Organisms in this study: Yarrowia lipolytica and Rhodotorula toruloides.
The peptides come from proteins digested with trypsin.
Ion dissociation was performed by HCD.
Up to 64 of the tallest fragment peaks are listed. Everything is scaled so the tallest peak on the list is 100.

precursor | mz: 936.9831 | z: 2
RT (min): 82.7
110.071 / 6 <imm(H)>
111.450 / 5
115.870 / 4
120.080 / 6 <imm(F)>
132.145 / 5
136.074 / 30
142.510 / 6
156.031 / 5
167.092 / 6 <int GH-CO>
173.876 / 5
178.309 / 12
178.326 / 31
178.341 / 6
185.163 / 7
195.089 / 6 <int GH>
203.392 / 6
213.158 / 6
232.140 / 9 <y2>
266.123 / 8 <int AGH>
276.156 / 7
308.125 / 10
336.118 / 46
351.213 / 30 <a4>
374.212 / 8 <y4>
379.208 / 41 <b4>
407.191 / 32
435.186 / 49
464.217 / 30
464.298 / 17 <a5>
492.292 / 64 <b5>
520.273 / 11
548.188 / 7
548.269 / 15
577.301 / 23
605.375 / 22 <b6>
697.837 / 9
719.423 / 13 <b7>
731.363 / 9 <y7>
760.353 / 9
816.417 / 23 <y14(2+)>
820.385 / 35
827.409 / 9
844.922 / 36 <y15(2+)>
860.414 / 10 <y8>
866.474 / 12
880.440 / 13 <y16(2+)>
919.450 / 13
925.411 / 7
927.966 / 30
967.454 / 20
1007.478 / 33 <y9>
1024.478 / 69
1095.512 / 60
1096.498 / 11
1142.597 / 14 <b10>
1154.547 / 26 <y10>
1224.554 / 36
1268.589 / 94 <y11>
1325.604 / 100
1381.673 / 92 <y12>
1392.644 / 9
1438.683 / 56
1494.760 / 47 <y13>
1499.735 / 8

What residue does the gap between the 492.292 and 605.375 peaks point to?
The match is leucine or isoleucine (L/I): gap 113.083, residue mass 113.084.

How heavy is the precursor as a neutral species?
1871.952 Da, from (m/z − 1.00728) × 2.

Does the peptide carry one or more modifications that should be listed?
No modifications to list.

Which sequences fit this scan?
IAGHLINFFEEEVAAGR (near certain, 99%)

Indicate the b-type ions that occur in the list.
b4, b5, b6, b7 and b10.